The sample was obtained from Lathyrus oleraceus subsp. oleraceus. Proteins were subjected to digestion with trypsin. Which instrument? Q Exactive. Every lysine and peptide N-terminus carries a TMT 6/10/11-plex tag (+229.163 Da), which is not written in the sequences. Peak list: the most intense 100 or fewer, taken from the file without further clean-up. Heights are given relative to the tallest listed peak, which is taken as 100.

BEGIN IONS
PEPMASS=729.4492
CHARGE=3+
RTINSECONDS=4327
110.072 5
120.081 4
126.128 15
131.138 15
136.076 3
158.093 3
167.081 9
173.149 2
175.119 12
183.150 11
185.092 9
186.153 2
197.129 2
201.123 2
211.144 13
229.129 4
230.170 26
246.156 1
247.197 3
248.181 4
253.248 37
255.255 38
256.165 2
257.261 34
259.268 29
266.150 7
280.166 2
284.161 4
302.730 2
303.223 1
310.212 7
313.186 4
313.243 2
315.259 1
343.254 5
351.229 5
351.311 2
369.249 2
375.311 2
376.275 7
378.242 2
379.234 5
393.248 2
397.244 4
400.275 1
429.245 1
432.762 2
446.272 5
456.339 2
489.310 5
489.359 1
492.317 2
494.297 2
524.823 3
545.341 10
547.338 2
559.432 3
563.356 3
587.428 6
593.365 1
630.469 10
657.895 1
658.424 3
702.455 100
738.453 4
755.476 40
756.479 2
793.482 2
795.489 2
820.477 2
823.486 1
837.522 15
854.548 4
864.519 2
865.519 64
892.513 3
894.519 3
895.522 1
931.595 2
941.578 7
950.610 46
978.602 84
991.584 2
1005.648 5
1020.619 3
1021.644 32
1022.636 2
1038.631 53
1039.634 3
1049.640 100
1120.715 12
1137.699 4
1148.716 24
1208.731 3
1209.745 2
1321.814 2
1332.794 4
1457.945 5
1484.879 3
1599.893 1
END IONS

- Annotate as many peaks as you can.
  126.128 reporter, 131.138 reporter, 136.076 imm. Y, 158.093 y1-NH3, 167.081 internal-PS-H2O, 175.119 y1, 183.150 internal-PL-CO, 185.092 internal-PS, 197.129 internal-VP, 201.123 internal-SL, 211.144 internal-PL, 229.129 y2-NH3, 230.170 whole tag, 246.156 y2, 266.150 internal-VPS-H2O, 284.161 internal-VPS, 310.212 internal-VPL, 378.242 y7 2+, 397.244 internal-SVPL, 429.245 y4-NH3, 446.272 y4, 494.297 internal-PSVPL, 545.341 y5, 559.432 a1, 587.428 b1, 593.365 internal-PSVPLV, 657.895 b8-H2O 2+, 658.424 y6, 702.455 b2, 738.453 y7-NH3, 755.476 y7, 756.479 y7 iso1, 837.522 a3, 854.548 y8, 865.519 b3, 941.578 y9, 950.610 a4, 978.602 b4, 1020.619 y10-H2O, 1021.644 a5, 1038.631 y10, 1039.634 y10 iso1, 1049.640 b5, 1120.715 a6, 1137.699 y11, 1148.716 b6, 1208.731 y12, 1209.745 y12 iso1, 1321.814 y13, 1332.794 b8, 1484.879 y14

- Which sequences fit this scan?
  * KDYLAVPSVPLVSLAR (confident, 99%)

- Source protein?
  Ferritin-1, chloroplastic (P19975, Pisum sativum), residues 65 to 80 (not unique: other genes encoding it, 1).

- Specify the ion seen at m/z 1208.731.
  m/z 1208.731, ion y12, the last 12 residues (AVPSVPLVSLAR), charge 1+.